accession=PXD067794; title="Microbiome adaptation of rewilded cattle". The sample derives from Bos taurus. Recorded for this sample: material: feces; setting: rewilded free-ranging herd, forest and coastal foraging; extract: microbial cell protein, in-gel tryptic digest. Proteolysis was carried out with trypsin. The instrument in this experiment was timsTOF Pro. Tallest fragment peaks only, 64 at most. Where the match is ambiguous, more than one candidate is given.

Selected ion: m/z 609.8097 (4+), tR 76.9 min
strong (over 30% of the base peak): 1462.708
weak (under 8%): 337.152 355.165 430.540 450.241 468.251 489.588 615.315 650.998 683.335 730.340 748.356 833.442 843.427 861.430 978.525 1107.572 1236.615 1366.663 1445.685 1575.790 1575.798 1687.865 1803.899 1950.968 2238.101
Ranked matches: {"EGVSLFDLLPEEESLRHYFR": "strong, 90%"}
Mods: none | Formula: C111H166N28O34 | Calculated monoisotopic mass: 2435.2121 Da | Cleavages seen: 9 of 19 | Taxon: Bos taurus | Precursor neutral mass: 2435.210 Da
Identified fragments:
b4-H2O 355.165
b5-H2O 468.251
b6-H2O 615.315
y15^3 650.998
y10^2 683.335
b7-H2O 730.340
b7 748.356
a8 833.442
b8-H2O 843.427
b8 861.430
y7 978.525
y8 1107.572
y9 1236.615
y11-NH3 1445.685
y11 1462.708
y12 1575.790
y14 1803.899
y15 1950.968